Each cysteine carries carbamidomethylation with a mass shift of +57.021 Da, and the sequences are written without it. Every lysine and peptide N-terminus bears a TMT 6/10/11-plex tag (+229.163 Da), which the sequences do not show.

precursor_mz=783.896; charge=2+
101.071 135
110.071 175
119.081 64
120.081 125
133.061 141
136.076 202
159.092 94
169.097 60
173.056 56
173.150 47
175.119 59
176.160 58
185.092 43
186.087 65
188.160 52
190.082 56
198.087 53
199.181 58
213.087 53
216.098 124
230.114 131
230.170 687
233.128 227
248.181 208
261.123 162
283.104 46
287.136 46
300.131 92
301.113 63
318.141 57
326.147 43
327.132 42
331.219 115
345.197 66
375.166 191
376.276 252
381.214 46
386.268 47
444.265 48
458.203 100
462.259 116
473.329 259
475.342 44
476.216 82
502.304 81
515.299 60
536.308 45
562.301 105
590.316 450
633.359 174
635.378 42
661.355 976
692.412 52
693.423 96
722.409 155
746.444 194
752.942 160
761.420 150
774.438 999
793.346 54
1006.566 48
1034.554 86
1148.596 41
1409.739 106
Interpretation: TMQALPYNTQGN (0.99)
Calculated monoisotopic mass: 1565.7711 Da; Bond coverage: 10 of 11; Source protein: Complement C3 (C3, Q2UVX4); Residues: 438-449; Species: Bos taurus; Precursor neutral mass: 1565.777 Da; Specificity: one end was not made by the enzyme; Order taken from the database: P6-Y7
Assigned peaks: 101.07 -> imm(Q), 133.06 -> y1, 136.08 -> imm(Y), 173.06 -> y2-17, 190.08 -> y2, 230.17 -> whole tag, 287.14 -> int TQG, 300.13 -> y3-18, 301.11 -> y3-17, 318.14 -> y3, 331.22 -> b1, 375.17 -> int PYN, 462.26 -> b2, 476.22 -> int PYNT, 590.32 -> b3, 633.36 -> a4, 661.36 -> b4, 746.44 -> a5, 774.44 -> b5, 793.35 -> y7, 1006.57 -> a7, 1034.55 -> b7, 1148.60 -> b8

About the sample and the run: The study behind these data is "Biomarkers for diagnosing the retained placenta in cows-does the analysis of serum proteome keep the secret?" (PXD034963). Source organism: Bos taurus. Conditions of this sample: material: serum; time: 12-24 h after calving; mixed groups: retained placenta and physiologic puerperium samples plus pooled internal standard. Digestion enzyme: trypsin. Instrument = Q Exactive.